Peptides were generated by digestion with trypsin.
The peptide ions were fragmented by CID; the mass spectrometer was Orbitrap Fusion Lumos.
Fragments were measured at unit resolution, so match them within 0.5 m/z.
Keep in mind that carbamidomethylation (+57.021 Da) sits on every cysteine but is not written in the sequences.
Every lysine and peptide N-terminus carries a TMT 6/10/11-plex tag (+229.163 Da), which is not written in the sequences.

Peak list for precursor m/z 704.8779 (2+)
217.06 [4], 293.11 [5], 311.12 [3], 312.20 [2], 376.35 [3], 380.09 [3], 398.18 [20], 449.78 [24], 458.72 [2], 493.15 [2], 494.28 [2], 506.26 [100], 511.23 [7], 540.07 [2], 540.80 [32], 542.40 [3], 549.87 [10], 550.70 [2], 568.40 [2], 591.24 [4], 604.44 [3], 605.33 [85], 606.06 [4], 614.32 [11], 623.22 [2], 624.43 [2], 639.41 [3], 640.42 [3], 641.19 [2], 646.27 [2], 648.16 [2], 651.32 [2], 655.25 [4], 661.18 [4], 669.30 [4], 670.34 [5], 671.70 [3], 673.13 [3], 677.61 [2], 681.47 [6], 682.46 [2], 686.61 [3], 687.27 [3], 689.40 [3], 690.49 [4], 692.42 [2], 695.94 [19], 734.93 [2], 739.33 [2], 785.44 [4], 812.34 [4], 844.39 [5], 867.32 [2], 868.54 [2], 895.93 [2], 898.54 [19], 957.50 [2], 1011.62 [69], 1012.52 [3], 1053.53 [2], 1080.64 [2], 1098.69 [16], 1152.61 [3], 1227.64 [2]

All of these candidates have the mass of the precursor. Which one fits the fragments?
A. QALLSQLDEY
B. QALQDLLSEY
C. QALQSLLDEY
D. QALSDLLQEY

B = QALQDLLSEY.

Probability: 99%
Explained peaks:
311.12	y2
398.18	y3
511.23	y4
624.43	y5
739.33	y6
542.40	b3
670.34	b4
785.44	b5
898.54	b6
1011.62	b7
1098.69	b8
293.11	y2-H2O
380.09	y3-H2O
493.15	y4-H2O
1080.64	b8-H2O
695.94	precursor-H2O 2+
1012.52	b7 iso1